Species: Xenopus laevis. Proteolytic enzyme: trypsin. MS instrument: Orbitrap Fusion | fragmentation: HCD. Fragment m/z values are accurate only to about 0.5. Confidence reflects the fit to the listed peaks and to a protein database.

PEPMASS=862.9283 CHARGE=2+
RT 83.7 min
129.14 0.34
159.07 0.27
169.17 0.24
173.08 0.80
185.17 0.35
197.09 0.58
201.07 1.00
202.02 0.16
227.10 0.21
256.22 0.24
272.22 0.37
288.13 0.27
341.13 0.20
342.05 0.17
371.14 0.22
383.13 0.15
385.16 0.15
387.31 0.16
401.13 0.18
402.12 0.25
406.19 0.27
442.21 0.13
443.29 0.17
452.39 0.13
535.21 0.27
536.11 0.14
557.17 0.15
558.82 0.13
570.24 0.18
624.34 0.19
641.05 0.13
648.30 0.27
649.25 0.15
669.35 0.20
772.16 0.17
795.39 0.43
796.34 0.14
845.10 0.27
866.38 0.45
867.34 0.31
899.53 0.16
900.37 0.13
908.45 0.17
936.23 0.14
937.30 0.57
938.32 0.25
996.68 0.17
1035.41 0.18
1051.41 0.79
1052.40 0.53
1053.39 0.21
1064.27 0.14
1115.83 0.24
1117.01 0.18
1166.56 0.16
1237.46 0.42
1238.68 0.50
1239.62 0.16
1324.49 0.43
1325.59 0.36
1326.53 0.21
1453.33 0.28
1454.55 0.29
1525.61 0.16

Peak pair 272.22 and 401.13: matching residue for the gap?
gap=128.91; residue=glutamate (E); residue mass=129.04

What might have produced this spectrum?
SLAESWNAAFLESTAK
Match probability: 0.99

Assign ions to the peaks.
immonium W at 159.07; a2 at 173.08; b2 at 201.07; b3 at 272.22; b4-H2O at 383.13; b4 at 401.13; y4 at 406.19; y5 at 535.21; y6 at 648.30; y6 13C at 649.25; y7 at 795.39; y7 13C at 796.34; y8 at 866.38; y8 13C at 867.34; y9 at 937.30; y9 13C at 938.32; y10 at 1051.41; y10 13C at 1052.40; y11 at 1237.46; y12 at 1324.49; y12 13C at 1325.59

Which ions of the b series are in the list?
b2, b3 and b4.

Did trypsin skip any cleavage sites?
None were missed.